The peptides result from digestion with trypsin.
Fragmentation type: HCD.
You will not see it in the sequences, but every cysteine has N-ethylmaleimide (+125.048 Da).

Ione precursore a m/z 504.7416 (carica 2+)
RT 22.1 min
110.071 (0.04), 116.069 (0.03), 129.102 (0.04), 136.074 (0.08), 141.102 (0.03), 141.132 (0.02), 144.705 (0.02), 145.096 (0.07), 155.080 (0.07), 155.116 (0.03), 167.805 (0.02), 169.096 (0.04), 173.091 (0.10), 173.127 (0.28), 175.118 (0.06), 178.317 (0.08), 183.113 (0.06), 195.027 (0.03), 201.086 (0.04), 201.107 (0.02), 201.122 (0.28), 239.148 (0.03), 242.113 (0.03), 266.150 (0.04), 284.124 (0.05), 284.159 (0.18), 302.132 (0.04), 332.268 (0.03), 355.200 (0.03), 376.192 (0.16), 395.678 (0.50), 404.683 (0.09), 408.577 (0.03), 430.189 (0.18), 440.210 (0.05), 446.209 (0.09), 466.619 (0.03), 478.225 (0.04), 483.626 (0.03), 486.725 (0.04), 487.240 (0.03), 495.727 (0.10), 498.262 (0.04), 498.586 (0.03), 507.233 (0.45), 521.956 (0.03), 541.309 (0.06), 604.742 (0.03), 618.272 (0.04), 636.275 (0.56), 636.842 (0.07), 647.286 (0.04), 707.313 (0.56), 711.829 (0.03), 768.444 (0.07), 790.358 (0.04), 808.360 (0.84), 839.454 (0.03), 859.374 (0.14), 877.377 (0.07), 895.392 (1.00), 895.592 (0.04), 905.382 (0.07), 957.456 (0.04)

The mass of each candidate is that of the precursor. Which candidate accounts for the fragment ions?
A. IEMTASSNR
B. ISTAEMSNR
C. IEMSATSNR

B: ISTAEMSNR. Matched b and y ion counts: 3 for A, 9 for B and 3 for C.

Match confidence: firm, 99%
Fragment annotation:
ion	m/z
y8	895.392
y7	808.360
y5	636.275
y6	707.313
y7-H2O 2+	395.678
y4	507.233
a2	173.127
b2	201.122
b3-H2O	284.159
y3	376.192
internal TA	173.091
y7 2+	404.683
internal TA-CO	145.096
y8-H2O	877.377
internal TA-H2O	155.080
b2-H2O	183.113
y1	175.118
internal TAE-H2O	284.124
internal AE	201.086
internal TAE	302.132
b4-H2O	355.200